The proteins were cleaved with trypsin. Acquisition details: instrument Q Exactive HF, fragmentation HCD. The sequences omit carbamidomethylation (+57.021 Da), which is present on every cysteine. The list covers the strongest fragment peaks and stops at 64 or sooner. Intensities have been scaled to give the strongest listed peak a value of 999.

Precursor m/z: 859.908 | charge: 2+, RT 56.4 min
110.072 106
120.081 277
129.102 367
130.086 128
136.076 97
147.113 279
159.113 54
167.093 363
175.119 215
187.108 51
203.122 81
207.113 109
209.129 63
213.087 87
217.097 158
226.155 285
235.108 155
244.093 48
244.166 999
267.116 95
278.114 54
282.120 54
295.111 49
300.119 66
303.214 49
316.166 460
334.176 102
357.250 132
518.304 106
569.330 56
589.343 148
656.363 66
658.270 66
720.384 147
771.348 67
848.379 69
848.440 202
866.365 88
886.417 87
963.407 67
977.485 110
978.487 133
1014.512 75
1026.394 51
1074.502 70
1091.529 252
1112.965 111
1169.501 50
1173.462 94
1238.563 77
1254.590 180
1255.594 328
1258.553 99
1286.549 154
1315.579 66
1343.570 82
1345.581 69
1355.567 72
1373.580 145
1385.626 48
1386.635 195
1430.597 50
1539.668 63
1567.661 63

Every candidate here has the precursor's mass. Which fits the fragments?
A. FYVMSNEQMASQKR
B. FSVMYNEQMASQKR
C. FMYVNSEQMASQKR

Answer: B

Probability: 99%
Ion assignments: 120.081: imm F | 136.076: imm Y | 175.119: y1 | 207.113: a2 | 217.097: b2-H2O | 235.108: b2 | 303.214: y2 | 316.166: b3-H2O | 334.176: b3 | 518.304: y4 | 589.343: y5 | 720.384: y6 | 848.440: y7 | 977.485: y8 | 978.487: y8 isotope | 1074.502: y9-NH3 | 1091.529: y9 | 1254.590: y10 | 1385.626: y11